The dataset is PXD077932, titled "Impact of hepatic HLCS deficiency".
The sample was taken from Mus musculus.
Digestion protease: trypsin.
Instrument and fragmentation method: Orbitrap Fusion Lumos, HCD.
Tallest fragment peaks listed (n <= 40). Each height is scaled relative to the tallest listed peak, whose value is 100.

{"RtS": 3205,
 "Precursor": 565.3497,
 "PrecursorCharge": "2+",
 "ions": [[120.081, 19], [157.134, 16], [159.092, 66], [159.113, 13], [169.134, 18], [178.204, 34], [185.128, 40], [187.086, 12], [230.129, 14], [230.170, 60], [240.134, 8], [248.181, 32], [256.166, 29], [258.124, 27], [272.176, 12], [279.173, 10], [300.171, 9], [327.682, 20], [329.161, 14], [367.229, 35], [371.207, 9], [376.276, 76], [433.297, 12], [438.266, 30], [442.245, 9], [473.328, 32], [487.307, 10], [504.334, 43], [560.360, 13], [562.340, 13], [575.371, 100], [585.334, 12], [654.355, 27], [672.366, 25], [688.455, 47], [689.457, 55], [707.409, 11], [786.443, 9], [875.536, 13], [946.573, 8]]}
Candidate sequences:
  IAAWLAQK[TMT6plex], probability 0.99
Molecular formula: C51[13C]4H89N12[15N]O12; Calculated mass: 1128.6858 Da; Share of listed intensity explained: 56%; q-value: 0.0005; From protein: Cathepsin F (Ctsf, Q9R013); Order not shown by the fragments: I1-A2
Assigned peaks: 157.13 = a2, 159.09 = imm(W), 185.13 = b2, 230.13 = AW-CO internal, 230.17 = whole tag, 256.17 = b3, 258.12 = AW internal, 272.18 = WL-CO internal, 300.17 = WL internal, 329.16 = AAW internal, 371.21 = AWL internal, 376.28 = y1, 442.25 = b4, 487.31 = y2-NH3, 504.33 = y2, 575.37 = y3, 688.46 = y4